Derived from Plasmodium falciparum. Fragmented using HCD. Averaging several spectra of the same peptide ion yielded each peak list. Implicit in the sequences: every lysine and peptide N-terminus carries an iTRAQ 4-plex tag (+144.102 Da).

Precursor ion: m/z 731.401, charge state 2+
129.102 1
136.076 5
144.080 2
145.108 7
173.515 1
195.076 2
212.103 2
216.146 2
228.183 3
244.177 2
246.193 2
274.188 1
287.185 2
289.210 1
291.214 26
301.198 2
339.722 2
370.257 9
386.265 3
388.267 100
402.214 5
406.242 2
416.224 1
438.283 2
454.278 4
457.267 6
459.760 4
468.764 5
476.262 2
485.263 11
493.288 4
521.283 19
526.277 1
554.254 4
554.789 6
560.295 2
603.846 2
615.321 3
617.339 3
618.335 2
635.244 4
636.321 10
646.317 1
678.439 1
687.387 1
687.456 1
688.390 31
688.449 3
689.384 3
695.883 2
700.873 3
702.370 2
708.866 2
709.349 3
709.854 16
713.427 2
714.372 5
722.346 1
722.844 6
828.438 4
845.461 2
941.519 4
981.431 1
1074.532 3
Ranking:
1. VYNPNINDPK | very high, 99%
Formula: C60[13C]6H104N16[15N]2O19; Matched intensity: 54%
Assigned peaks:
388.267	y2
291.214	y1
521.283	b3
370.257	y2-H2O
145.108	tag ion
714.372	b5-H2O
136.076	immonium Y
493.288	a3
554.254	PNIND internal
941.519	y7
828.438	b6-NH3
1074.532	b8
617.339	y4
212.103	NP internal
845.461	b6
618.335	b4
244.177	b1
274.188	y1-NH3